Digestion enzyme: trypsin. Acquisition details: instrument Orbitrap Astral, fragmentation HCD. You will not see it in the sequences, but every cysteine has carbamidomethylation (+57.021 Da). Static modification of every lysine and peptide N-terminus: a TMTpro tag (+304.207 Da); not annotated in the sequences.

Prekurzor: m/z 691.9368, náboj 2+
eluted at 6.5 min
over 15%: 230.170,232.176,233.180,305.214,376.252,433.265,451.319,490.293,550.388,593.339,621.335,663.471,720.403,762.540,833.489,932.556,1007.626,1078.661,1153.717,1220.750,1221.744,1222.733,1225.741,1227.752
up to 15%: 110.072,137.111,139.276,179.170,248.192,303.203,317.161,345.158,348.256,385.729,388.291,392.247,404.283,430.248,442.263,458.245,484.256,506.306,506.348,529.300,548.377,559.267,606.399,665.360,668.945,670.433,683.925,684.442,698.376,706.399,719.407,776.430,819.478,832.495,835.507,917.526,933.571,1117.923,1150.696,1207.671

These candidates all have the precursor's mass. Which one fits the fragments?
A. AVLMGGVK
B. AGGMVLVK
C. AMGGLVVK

Which one? B, AGGMVLVK.

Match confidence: near certain, 99%
Identified fragments:
ion	m/z
b6	833.489
y1	451.319
b5	720.403
b4	621.335
b1	376.252
y3	663.471
y2	550.388
b7	932.556
whole tag	305.214
a4	593.339
y7	1007.626
b3	490.293
y4	762.540
a1	348.256
internal-GGMV	345.158
y6-NH3	933.571